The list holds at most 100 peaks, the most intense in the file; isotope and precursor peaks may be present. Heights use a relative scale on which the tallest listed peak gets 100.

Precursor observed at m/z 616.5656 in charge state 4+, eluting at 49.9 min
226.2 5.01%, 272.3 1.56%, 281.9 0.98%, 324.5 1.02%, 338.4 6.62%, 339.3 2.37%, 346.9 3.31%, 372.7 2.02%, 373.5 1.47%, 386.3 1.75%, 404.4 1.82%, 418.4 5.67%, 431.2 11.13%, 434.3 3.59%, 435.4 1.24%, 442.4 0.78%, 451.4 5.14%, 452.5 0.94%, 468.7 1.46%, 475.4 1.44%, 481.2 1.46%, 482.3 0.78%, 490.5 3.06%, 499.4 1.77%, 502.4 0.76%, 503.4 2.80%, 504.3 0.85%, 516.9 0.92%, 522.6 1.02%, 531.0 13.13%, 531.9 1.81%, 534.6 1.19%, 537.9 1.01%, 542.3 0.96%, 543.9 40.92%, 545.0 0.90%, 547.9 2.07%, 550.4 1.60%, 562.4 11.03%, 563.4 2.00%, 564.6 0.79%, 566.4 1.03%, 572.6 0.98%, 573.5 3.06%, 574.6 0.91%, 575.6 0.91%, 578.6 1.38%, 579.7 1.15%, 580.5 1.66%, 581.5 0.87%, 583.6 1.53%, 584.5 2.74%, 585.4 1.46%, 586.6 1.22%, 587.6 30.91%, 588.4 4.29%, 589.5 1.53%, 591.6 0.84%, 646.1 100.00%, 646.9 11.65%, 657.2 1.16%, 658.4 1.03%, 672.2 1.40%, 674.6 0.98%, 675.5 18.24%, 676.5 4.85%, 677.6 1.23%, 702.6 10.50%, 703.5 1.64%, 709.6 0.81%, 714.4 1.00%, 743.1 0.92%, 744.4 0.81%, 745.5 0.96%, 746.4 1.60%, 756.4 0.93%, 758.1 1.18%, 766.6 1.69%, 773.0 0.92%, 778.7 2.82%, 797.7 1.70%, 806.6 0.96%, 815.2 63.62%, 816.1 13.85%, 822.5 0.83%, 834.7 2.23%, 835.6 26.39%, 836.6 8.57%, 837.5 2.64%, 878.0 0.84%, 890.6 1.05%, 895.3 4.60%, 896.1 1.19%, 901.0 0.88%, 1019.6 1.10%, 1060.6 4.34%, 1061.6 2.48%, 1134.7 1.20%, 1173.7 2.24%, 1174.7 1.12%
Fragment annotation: 451.4 y1+ +K[iTRAQ8plex] | 226.2 y1++ | 490.5 y5++ | 547.9 y6++ +D | 646.1 y8++ +PV | 431.2 y8+++ | 702.6 y9++ +I | 815.2 y11++ +PQ | 543.9 y11+++ | 895.3 y12++ +C[Carbamidomethyl] | 434.3 b1+ +[iTRAQ8plex]-E | 562.4 b2+ +Q | 675.5 b3+ +I | 835.6 b4+ +C[Carbamidomethyl] | 1060.6 b6+ +PQ | 531.0 b6++ | 1173.7 b7+ +I | 587.6 b7++ | 435.4 b1+ M+1 | 452.5 y1+ M+1 | 563.4 b2+ M+1 | 836.6 b4+ M+1 | 1061.6 b6+ M+1 | 1174.7 b7+ M+1
Rank 1: [iTRAQ8plex]-EQIC[Carbamidomethyl]PQIPVDEHDM[Oxidation]K[iTRAQ8plex]
ID confidence: 99%
Modifications: an iTRAQ 8-plex tag on the N-terminus, carbamidomethylation on C4, oxidation on M14 and an iTRAQ 8-plex tag on K15; Molecular formula: C91[13C]14H171N27[15N]2O34S2; Precursor mass error: -2.5 ppm; Share of listed intensity explained: 72%; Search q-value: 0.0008; From protein: 5-formyltetrahydrofolate cyclo-ligase (Mthfs, A0ABK0LXC0)

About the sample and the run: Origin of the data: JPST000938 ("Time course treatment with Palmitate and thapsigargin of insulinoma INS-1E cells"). The sample originates from Rattus rattus. Sample details: material: INS-1E insulinoma cells; strain: INS-1E. Proteolysis was carried out with trypsin. Tandem mass spectra were obtained on LTQ Orbitrap Velos by means of CID fragmentation. Fragments were measured at unit resolution, so match them within 0.5 m/z.